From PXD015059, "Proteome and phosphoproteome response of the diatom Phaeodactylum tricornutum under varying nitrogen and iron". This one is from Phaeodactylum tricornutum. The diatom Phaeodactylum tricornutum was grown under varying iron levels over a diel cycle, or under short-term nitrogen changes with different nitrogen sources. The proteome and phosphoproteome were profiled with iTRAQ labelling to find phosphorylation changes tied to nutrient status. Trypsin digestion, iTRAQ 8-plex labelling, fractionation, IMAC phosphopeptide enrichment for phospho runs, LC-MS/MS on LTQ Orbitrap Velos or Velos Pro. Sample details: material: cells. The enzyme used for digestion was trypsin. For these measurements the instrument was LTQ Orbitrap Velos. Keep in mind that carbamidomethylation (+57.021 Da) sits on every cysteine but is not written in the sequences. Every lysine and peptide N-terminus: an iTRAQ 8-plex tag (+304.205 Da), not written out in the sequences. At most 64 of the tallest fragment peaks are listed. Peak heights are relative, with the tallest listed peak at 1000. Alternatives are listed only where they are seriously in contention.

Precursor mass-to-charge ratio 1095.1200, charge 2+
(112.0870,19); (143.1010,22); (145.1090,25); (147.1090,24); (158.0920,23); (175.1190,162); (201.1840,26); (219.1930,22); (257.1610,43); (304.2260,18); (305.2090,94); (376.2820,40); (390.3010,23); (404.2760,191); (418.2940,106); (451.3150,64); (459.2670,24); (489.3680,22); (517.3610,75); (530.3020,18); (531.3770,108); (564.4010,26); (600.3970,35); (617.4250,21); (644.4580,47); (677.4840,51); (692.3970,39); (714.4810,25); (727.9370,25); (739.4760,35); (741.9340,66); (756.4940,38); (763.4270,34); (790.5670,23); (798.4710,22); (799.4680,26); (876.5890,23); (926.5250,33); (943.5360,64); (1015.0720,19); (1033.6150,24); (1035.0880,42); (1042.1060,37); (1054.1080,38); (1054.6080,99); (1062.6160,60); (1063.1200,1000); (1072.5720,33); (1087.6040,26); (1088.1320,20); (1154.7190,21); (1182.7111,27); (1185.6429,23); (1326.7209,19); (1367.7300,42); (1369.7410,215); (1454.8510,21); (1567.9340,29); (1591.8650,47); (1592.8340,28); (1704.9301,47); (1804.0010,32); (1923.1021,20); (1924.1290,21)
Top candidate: VIM(+15.99)RPSIEGSGVIAGGAVR - 99%
PTMs: oxidation on M3
Molecular formula: C87[13C]7H165N28[15N]O28S
Precursor mass error: -2.3 ppm
Share of listed intensity explained: 55%
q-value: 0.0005
Precursor neutral mass: 2188.225 Da
Order not fixed by the main ion series: P5-S6, G9-S10, G11-I13, G15-V18
Marked peaks:
imm. R-NH3	112.0870
y1-NH3+	158.0920
y1+	175.1190
y2-NH3+	257.1610
a1+	376.2820
b1+	404.2760
y5+	459.2670
a2+	489.3680
b2+	517.3610
y6+	530.3020
b3-CH4SO+	600.3970
y16++	763.4270
y9+	799.4680
y11+	943.5360
p-CH4SO++	1063.1200
y12+	1072.5720
b8-CH4SO+	1182.7111
y13+	1185.6429
y15+	1369.7410